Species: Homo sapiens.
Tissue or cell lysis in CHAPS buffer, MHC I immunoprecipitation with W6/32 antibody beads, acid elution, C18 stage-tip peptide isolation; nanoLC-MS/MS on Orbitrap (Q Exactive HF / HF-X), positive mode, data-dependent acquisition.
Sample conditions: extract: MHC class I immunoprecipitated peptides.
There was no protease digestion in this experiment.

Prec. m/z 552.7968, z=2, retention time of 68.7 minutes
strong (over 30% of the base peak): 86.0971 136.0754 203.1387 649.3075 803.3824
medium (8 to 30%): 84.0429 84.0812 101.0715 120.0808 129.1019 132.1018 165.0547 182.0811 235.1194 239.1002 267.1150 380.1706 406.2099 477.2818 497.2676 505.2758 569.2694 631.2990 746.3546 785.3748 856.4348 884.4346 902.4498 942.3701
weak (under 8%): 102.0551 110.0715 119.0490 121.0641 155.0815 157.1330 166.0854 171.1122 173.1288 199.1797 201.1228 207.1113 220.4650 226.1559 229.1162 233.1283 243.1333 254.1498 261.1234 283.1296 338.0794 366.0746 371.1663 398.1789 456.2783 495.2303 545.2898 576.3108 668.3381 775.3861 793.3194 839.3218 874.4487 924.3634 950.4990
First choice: HPYPPGPGVAL
Certainty: 99%
Mods: none
Molecular formula: C53H77N13O13
Theoretical neutral mass: 1103.5764 Da
Error: +2.4 ppm
Cleavages seen: 8 of 10
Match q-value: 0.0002
Measured neutral mass: 1103.579 Da
Interpreted peaks: y1 +L 132.10; y2 +A 203.14; y5 +PGV 456.28; b2 +HP 235.12; b3 +Y 398.18; b4 +P 495.23; b6 +PG 649.31; b7 +P 746.35; b8 +G 803.38; b9 +V 902.45; b3-H2O 380.17; b6-H2O 631.30; b8-H2O 785.37; b9-H2O 884.43; a8 775.39; a9 874.45; internal PG 155.08; internal VA 171.11; internal PY-CO 233.13; internal PGV 254.15; internal PY 261.12; internal PPGPG 406.21; internal PPGPGV 505.28; imm. L/I 86.10; imm. H 110.07; imm. Y 136.08